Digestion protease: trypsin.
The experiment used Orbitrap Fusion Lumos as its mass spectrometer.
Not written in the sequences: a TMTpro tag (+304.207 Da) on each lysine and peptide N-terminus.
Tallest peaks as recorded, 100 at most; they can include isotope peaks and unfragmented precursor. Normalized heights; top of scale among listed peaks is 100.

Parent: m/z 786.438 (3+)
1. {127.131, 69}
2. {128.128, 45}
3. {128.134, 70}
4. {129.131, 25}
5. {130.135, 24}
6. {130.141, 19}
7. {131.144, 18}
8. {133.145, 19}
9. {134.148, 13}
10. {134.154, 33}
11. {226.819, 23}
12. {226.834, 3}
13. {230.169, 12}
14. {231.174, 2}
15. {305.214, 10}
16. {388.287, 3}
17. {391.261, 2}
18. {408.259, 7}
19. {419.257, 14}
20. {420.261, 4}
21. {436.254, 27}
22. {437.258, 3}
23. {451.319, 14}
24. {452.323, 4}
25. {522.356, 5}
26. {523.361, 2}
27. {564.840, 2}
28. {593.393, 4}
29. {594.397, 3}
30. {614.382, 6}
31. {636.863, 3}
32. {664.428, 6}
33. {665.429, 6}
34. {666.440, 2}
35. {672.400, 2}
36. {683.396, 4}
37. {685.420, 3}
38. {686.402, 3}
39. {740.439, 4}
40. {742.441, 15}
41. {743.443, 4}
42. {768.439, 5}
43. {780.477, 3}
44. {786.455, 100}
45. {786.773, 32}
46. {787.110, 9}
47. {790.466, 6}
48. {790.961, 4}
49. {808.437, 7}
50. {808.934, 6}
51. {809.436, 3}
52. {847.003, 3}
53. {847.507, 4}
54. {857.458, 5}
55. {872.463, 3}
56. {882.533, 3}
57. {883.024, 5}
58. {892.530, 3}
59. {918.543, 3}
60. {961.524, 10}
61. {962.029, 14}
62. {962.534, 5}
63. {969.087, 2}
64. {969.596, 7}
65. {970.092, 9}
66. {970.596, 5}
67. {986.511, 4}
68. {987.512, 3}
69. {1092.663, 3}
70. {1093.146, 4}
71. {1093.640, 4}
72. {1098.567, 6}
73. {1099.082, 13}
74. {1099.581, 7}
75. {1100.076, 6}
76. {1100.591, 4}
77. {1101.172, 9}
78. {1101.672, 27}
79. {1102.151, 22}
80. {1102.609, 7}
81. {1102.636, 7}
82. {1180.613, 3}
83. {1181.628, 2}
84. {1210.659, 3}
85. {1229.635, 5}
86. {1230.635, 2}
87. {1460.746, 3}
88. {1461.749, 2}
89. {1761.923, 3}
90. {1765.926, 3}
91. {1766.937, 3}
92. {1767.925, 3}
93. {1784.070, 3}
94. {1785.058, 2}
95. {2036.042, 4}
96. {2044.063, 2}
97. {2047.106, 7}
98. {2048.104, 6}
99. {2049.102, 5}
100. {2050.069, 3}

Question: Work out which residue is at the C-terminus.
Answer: The residue is lysine (K).

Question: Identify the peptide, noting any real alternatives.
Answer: {"MPYKGSVEN[Deamidated]GAYK": 0.99}

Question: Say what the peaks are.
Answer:
tag reporter: 127.131
tag reporter: 128.128
tag reporter: 128.134
tag reporter: 129.131
tag reporter: 130.135
tag reporter: 130.141
tag reporter: 131.144
tag reporter: 133.145
tag reporter: 134.148
tag reporter: 134.154
tag ion: 305.214
a1: 408.259
b1: 436.254
b1+i: 437.258
y1: 451.319
y1+i: 452.323
b4^2: 564.840
y2: 614.382
b6^2: 636.863
y3: 685.420
b7^2: 686.402
y4: 742.441
y4+i: 743.443
b9^2: 808.437
b9^2+i: 808.934
b9^2+2i: 809.436
y5: 857.458
b11^2: 872.463
y12^2: 961.524
y12^2+i: 962.029
y12^2+2i: 962.534
y6: 986.511
y6+i: 987.512
y9: 1229.635
y9+i: 1230.635

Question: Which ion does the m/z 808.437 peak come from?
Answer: The peak at m/z 808.437 comes from b9^2, that is, the first 9 residues (MPYKGSVEN), charge 2+.

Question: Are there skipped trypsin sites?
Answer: 1 left uncut: after K4.

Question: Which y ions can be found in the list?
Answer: y1, y2, y3, y4, y5, y6, y9 and y12.

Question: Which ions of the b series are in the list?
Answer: b1, b4, b6, b7, b9 and b11.